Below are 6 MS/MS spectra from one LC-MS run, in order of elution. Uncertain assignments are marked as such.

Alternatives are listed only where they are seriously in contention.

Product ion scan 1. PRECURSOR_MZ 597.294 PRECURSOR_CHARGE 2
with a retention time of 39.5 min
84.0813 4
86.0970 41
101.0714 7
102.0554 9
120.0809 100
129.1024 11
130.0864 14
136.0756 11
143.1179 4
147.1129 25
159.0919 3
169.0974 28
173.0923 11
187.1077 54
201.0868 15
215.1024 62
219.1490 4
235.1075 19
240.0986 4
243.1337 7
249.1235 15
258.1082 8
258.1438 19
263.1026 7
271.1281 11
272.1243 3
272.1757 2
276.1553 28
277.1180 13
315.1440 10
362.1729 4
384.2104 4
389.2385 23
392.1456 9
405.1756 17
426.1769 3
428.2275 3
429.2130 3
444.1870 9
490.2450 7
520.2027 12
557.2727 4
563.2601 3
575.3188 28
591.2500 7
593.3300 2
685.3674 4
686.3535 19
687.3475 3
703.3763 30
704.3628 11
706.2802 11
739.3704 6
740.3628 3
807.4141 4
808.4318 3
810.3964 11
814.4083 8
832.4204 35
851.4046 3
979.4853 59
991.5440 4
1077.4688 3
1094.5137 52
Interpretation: VDFEQWIEK (confidence 99%)
Ions assigned: 120.0809 = imm. F | 215.1024 = b(2) | 979.4853 = y(7) | 187.1077 = a(2) | 1094.5137 = y(8) | 86.0970 = imm. L/I | 832.4204 = y(6) | 703.3763 = y(5) | 575.3188 = y(4) | 276.1553 = y(2) | 147.1129 = y(1) | 389.2385 = y(3) | 686.3535 = y(5)-NH3 | 258.1438 = y(2)-H2O | 235.1075 = internal DF-CO | 405.1756 = internal FEQ | 249.1235 = internal FE-CO | 130.0864 = y(1)-NH3 | 277.1180 = internal FE | 520.2027 = internal DFEQ | 129.1024 = y(1)-H2O | 315.1440 = internal QW | 102.0554 = imm. E | 392.1456 = internal DFE | 444.1870 = internal EQW | 258.1082 = internal EQ | 814.4083 = y(6)-H2O | 490.2450 = y(7)++ | 263.1026 = internal DF | 243.1337 = internal IE | 101.0714 = imm. Q | 84.0813 = imm. K-NH3 | 362.1729 = b(3) | 240.0986 = internal EQ-H2O | 685.3674 = y(5)-H2O | 557.2727 = internal EQWI | 428.2275 = internal QWI | 159.0919 = imm. W | 429.2130 = internal WIE | 426.1769 = internal EQW-H2O

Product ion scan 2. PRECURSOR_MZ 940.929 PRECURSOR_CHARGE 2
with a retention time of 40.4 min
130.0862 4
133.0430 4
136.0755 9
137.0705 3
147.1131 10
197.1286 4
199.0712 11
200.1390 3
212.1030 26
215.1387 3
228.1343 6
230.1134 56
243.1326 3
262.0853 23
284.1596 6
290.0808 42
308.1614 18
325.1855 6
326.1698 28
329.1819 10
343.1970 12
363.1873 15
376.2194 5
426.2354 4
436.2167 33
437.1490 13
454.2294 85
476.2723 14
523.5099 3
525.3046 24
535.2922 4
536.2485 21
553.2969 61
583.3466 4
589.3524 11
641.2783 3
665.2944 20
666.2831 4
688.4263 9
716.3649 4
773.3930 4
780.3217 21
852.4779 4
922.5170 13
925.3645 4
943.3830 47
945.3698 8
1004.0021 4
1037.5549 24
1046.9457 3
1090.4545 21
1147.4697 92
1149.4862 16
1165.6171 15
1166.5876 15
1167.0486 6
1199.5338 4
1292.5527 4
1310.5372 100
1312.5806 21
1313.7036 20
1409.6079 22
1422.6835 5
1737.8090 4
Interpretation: QITQVYGFYDEC[+57.0215]QTK with an M+1 precursor (confidence 80%) / QITQ[+0.9840]VYGFYDEC[+57.0215]QTK (confidence 5%) / something else (confidence 15%)
Ions assigned (best match): 1310.5372 = y(10) | 1147.4697 = y(9) | 454.2294 = b(4)-NH3 | 553.2969 = b(5)-NH3 | 230.1134 = internal TQ | 943.3830 = y(7) | 290.0808 = internal EC[+57.0215] | 326.1698 = b(3)-NH3 | 212.1030 = internal TQ-H2O | 262.0853 = internal EC[+57.0215]-CO | 1409.6079 = y(11) | 1090.4545 = y(8) | 780.3217 = y(6) | 536.2485 = y(4) | 665.2944 = y(5) | 343.1970 = b(3) | 329.1819 = internal TQV | 147.1131 = y(1) | 136.0755 = imm. Y | 325.1855 = b(3)-H2O | 228.1343 = internal QV | 376.2194 = y(3) | 197.1286 = internal IT-H2O | 133.0430 = imm. C(cam) | 925.3645 = y(7)-H2O | 716.3649 = b(6)-NH3 | 773.3930 = b(7)-NH3 | 130.0862 = y(1)-NH3 | 215.1387 = internal IT | 200.1390 = internal QV-CO

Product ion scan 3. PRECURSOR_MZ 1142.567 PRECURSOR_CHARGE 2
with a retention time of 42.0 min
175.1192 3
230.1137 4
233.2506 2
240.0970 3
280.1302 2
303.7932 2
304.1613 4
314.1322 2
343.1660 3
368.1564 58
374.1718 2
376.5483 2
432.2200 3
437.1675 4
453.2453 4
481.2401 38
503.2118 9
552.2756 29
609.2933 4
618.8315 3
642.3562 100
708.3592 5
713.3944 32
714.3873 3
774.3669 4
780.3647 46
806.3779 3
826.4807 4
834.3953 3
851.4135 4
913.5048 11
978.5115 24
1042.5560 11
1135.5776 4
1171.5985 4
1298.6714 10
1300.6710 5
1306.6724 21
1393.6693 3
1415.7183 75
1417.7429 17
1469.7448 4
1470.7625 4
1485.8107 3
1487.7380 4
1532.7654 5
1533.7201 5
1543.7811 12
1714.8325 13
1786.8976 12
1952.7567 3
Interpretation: Q[+0.9840]QQLAGNGAPFEESLAPLQER (confidence 85%) / QQQLAGNGAPFEESLAPLQER with an M+1 precursor (confidence 5%)
Ions assigned (best match): 642.3562 = y(5) | 1415.7183 = y(12) | 368.1564 = b(3)-H2O | 780.3647 = b(8)-H2O | 481.2401 = b(4)-H2O | 713.3944 = y(6) | 552.2756 = b(5)-H2O | 1714.8325 = y(16) | 1543.7811 = y(14) | 1042.5560 = y(9) | 913.5048 = y(8) | 503.2118 = internal PFEE | 1300.6710 = y(11)-H2O | 708.3592 = y(12)++ | 1171.5985 = y(10) | 230.1137 = a(2) | 826.4807 = y(7) | 609.2933 = b(6)-H2O | 851.4135 = b(9)-H2O | 1469.7448 = y(13)-NH3 | 304.1613 = y(2) | 432.2200 = y(3) | 175.1192 = y(1) | 240.0970 = b(2)-H2O | 374.1718 = internal PFE

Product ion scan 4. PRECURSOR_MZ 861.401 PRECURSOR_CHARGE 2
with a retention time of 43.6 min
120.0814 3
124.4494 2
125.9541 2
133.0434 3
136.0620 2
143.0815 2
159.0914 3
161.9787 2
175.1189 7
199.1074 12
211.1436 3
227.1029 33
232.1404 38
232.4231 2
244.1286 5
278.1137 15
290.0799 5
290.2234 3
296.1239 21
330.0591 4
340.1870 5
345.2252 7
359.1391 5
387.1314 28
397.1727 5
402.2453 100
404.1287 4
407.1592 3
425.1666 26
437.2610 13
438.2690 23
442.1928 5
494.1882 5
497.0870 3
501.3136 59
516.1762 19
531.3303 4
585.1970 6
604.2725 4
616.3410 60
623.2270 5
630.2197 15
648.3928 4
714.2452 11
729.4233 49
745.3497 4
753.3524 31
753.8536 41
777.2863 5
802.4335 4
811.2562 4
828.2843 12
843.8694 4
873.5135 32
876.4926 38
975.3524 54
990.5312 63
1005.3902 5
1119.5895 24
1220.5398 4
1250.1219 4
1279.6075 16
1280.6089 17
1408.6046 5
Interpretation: QSPEC[+57.0215]ENFLDVGLGR with an M+1 precursor (confidence 90%)
Ions assigned: 402.2453 = y(4) | 990.5312 = y(9) | 616.3410 = y(6) | 501.3136 = y(5) | 975.3524 = b(8)-NH3 | 729.4233 = y(7) | 753.8536 = y(13)++ isotope | 876.4926 = y(8) | 232.1404 = y(2) | 227.1029 = internal PE | 753.3524 = y(13)++ | 387.1314 = internal PEC[+57.0215] | 425.1666 = b(4)-NH3 | 296.1239 = b(3)-NH3 | 516.1762 = internal PEC[+57.0215]E | 1280.6089 = y(11) isotope | 1279.6075 = y(11) | 630.2197 = internal PEC[+57.0215]EN | 199.1074 = internal PE-CO | 828.2843 = b(7)-NH3 | 714.2452 = b(6)-NH3 | 175.1189 = y(1) | 345.2252 = y(3) | 585.1970 = b(5)-NH3 | 442.1928 = b(4) | 777.2863 = internal PEC[+57.0215]ENF | 290.0799 = internal EC[+57.0215] | 120.0814 = imm. F | 133.0434 = imm. C(cam)

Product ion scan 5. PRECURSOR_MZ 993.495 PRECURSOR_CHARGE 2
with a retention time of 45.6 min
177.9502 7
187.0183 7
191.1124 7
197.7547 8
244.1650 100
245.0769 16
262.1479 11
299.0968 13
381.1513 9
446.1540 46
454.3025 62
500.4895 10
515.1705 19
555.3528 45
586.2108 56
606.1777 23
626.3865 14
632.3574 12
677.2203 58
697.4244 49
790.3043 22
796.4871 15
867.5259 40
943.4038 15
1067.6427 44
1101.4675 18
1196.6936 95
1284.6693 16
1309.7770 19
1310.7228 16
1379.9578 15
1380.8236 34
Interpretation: [+43.0058]-GTDEC[+57.0215]AIESIAVAATPIPK (confidence 99%)
Ions assigned: 244.1650 = y(2) | 1196.6936 = y(12) | 454.3025 = y(4) | 677.2203 = b(6) | 697.4244 = y(7) | 446.1540 = b(4) | 555.3528 = y(5) | 1067.6427 = y(11) | 867.5259 = y(9) | 1380.8236 = y(14) | 606.1777 = b(5) | 790.3043 = b(7) | 1309.7770 = y(13) | 1101.4675 = b(10)-H2O | 245.0769 = internal DE | 796.4871 = y(8) | 626.3865 = y(6) | 299.0968 = b(3)-H2O

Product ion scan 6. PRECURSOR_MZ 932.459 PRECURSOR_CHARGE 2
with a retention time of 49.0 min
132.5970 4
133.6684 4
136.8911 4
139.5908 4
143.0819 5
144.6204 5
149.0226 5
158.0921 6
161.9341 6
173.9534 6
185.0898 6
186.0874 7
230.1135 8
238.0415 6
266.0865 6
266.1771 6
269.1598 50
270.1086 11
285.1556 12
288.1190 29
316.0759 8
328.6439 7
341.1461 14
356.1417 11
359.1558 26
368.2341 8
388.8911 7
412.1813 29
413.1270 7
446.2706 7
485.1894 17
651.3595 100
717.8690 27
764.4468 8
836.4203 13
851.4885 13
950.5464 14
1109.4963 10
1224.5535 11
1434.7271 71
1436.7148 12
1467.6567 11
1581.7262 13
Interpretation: AASEAPEEEVSLPWVHL (confidence 99%)
Ions assigned: 651.3595 = y(5) | 1434.7271 = y(12) | 269.1598 = y(2) | 412.1813 = b(5)-H2O | 288.1190 = internal ASE | 717.8690 = y(12)++ | 359.1558 = b(4) | 485.1894 = internal PEEE | 341.1461 = b(4)-H2O | 950.5464 = y(8) | 851.4885 = y(7) | 270.1086 = internal ASE-H2O | 764.4468 = y(6) | 230.1135 = b(3) | 368.2341 = y(3) | 143.0819 = b(2)

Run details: organism=Homo sapiens. Fragmentation by HCD.